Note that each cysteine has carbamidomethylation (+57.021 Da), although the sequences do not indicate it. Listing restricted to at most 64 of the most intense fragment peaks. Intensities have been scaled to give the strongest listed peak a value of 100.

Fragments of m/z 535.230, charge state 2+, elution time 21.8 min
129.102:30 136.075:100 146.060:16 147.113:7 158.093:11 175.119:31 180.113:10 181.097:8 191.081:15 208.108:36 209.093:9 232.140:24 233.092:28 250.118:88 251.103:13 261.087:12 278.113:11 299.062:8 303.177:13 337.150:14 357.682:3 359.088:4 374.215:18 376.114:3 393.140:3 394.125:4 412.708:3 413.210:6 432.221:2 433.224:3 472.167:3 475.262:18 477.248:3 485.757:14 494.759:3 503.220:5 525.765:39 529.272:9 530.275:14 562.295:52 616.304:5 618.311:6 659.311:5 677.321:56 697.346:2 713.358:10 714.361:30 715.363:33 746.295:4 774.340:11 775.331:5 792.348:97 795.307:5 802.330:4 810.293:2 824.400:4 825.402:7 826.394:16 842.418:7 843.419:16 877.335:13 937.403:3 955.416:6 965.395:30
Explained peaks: 175.119: y1; 232.140: y2; 303.177: y3; 374.215: y4; 475.262: y5; 562.295: y6; 677.321: y7; 792.348: y8; 955.416: y9; 278.113: b2; 393.140: b3; 158.093: y1-NH3; 659.311: y7-H2O; 774.340: y8-H2O; 937.403: y9-H2O; 261.087: b2-NH3; 376.114: b3-NH3; 877.335: b9-H2O; 250.118: a2; 394.125: int. YDD; 136.075: immonium Y
Match: NYDDSTAAGR [very high, 99%]
Modifications: none
Formula: C42H64N14O19
Calculated mass: 1068.4472 Da
Matched intensity: 54%
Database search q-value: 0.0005
Specificity: one end was not made by the enzyme
Order not fixed by the main ion series: none

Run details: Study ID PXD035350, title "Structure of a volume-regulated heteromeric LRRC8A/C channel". Species listed for the study: Homo sapiens and Mus musculus. Protein cleavage by trypsin. Instrument: Orbitrap Exploris 480.